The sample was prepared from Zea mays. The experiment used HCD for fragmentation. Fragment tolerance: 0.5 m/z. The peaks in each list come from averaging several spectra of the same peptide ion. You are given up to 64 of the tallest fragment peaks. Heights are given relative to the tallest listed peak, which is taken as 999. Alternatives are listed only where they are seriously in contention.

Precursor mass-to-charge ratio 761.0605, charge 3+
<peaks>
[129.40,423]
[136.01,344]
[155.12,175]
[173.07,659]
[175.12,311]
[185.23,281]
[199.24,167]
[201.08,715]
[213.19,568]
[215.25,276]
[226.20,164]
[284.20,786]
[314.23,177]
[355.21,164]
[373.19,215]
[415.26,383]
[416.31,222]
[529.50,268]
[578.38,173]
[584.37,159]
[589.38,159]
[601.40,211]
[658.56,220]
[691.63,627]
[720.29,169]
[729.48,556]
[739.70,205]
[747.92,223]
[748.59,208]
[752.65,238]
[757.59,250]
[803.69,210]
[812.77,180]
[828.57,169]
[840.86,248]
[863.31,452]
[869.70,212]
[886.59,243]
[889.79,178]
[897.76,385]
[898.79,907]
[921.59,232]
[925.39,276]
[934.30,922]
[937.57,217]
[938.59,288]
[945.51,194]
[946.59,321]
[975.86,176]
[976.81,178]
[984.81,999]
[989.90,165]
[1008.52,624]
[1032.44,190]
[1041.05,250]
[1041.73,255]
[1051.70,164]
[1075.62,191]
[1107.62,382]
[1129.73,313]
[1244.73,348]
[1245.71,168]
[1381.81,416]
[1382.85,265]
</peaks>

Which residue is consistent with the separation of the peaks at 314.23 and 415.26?
Gap of 101.03 observed, consistent with residue mass 101.05 for threonine (T).

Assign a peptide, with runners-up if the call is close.
AELTAATEIHDNEEVEILRK
ID confidence: secure
Alternative assignments: n/a

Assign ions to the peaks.
529.50 [y4]; 658.56 [y5]; 757.59 [y6]; 886.59 [y7]; 1129.73 [y9]; 1244.73 [y10]; 1381.81 [y11]; 691.63 [y11++]; 747.92 [y12++]; 863.31 [y14++]; 898.79 [y15++]; 934.30 [y16++]; 984.81 [y17++]; 1041.05 [y18++]; 201.08 [b2]; 314.23 [b3]; 415.26 [b4]; 173.07 [a2]; 803.69 [b15-H2O++ or y13-H2O++]; 812.77 [y13++ or b15++]; 1245.71 [y10 isotope]; 1382.85 [y11 isotope]

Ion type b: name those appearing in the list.
b2, b3 and b4.

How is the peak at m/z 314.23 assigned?
m/z 314.23 is b3: the first 3 residues (AEL), charge 1+.

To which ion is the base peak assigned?
The signal at m/z 984.81 corresponds to y17++, namely the last 17 residues (TAATEIHDNEEVEILRK), charge 2+.